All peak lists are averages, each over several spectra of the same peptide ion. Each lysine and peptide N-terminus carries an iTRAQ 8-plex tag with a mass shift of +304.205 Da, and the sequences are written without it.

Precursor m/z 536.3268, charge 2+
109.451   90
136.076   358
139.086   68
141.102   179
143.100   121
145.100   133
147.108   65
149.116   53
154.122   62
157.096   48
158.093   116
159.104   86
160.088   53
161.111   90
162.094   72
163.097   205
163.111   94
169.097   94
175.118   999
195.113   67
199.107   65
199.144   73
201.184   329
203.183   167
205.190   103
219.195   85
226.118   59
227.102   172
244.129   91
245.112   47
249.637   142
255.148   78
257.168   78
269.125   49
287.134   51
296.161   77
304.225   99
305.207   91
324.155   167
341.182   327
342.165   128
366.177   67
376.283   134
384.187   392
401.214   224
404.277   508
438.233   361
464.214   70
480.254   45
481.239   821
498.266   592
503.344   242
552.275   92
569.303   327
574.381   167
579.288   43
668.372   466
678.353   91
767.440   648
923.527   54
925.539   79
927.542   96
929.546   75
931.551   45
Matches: {"VVAPPER": "99%"}
PTMs: only the fixed ones
Elemental formula: C41[13C]7H82N13[15N]O13
Backbone bonds with an ion: 5 of 6
Order not shown by the fragments: P5-E6
Assignments: y1 175.12 | y3 401.21 | y4 498.27 | y4++ 249.64 | y5 569.30 | y6 668.37 | b1 404.28 | b2 503.34 | b3 574.38 | y1-NH3 158.09 | y2-NH3 287.13 | y3-NH3 384.19 | y4-H2O 480.25 | y4-NH3 481.24 | y5-NH3 552.28 | a1 376.28 | internal-AP-CO 141.10 | internal-AP 169.10 | internal-PP 195.11 | internal-PE-CO 199.11 | internal-PE 227.10 | internal-PPE 324.16 | whole tag 305.21

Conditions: The material is from Arabidopsis thaliana. Fragmentation = HCD.